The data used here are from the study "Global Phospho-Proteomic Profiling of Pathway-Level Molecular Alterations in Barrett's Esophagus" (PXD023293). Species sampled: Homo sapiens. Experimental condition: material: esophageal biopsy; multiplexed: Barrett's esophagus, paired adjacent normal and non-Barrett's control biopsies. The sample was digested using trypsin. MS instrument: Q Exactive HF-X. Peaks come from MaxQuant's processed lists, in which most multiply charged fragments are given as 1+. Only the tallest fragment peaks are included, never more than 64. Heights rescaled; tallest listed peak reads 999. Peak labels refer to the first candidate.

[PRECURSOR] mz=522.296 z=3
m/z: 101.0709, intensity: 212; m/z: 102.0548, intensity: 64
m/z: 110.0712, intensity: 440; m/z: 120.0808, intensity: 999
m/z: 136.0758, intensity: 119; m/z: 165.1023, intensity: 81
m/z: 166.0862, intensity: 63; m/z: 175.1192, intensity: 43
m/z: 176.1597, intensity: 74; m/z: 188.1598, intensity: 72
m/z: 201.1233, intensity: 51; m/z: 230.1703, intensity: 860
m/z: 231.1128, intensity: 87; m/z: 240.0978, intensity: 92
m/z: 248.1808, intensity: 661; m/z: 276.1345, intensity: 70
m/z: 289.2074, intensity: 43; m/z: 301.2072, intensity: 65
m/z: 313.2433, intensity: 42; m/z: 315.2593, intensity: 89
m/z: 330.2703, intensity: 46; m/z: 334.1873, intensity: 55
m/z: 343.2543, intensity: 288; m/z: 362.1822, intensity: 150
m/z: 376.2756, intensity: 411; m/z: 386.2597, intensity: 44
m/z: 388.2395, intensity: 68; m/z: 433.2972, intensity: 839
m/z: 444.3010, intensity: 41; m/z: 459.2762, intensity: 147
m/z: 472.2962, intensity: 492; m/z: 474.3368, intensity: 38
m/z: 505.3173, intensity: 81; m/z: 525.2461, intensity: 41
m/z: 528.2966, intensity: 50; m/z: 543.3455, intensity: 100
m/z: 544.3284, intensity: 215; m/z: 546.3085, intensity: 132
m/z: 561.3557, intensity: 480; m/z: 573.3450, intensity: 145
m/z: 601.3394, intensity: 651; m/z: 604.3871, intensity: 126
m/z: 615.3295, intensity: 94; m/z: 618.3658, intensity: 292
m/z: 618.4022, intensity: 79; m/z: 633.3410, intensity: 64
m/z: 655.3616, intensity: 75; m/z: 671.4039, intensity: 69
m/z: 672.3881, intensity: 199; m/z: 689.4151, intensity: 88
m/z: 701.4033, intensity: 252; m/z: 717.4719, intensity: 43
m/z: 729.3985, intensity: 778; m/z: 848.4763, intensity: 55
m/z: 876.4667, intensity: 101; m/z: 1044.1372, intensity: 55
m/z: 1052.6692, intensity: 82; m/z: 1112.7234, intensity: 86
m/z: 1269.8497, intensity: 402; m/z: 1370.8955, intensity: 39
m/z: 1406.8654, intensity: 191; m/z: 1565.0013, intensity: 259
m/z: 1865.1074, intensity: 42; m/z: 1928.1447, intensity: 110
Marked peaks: 101.0709 = immonium Q, 102.0548 = immonium E, 120.0808 = immonium F, 230.1703 = tag ion, 276.1345 = int(QF), 315.2593 = a1, 343.2543 = b1, 376.2756 = y1, 433.2972 = y2, 444.3010 = a2, 472.2962 = b2, 543.3455 = y3-H2O, 544.3284 = y3-NH3, 561.3557 = y3, 573.3450 = a3, 601.3394 = b3, 671.4039 = y4-H2O, 672.3881 = y4-NH3, 689.4151 = y4, 701.4033 = a4, 729.3985 = b4, 848.4763 = a5, 876.4667 = b5
Matches:
- [+229.1629]-LEEQFQQGK[+229.1629] (confidence 99%)
Explained intensity: 61% | Bond coverage: 8 of 8 | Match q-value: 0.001 | Precursor neutral mass: 1563.866 Da | Specificity: one end was not made by the enzyme | Stretches of unproven order: none